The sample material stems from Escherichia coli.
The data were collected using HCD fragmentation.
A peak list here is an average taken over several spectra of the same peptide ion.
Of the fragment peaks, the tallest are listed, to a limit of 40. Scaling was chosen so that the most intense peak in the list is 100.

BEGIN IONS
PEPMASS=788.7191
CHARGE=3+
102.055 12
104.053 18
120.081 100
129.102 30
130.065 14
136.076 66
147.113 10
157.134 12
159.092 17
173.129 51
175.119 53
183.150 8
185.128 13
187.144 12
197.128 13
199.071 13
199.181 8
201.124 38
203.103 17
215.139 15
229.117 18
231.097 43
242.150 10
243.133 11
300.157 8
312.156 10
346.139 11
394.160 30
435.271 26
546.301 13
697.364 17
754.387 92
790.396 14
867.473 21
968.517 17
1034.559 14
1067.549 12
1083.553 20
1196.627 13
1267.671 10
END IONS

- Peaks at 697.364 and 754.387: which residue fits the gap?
  The residue matching the gap of 57.023 is glycine (G), residue mass 57.021.

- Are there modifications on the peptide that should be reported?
  No.

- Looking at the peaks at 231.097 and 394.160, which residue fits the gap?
  The separation is 163.063, consistent with tyrosine (Y) at residue mass 163.063.

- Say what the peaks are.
  m/z 120.08: imm F
m/z 754.39: y6
m/z 136.08: imm Y
m/z 175.12: y1
m/z 231.10: b2
m/z 201.12: internal-LD-CO
m/z 394.16: b3
m/z 435.27: y3
m/z 867.47: y7
m/z 1083.55: y9
m/z 229.12: internal-LD
m/z 104.05: imm M
m/z 697.36: y5
m/z 968.52: y8
m/z 203.10: a2
m/z 215.14: internal-TL
m/z 197.13: internal-TL-H2O
m/z 185.13: internal-AL
m/z 1196.63: y10
m/z 157.13: internal-AL-CO
m/z 187.14: internal-TL-CO
m/z 102.06: imm E
m/z 1267.67: y11
m/z 300.16: internal-ALD

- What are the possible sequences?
  TEYMVASESVALDTLGFDFLR
P(correct): 99%
Competing matches: nothing close

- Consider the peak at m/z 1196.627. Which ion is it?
  Ion y10 is the peak at m/z 1196.627: the last 10 residues (LDTLGFDFLR), charge 1+.

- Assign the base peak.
  m/z 120.081 is due to imm F, that is, the immonium ion of phenylalanine.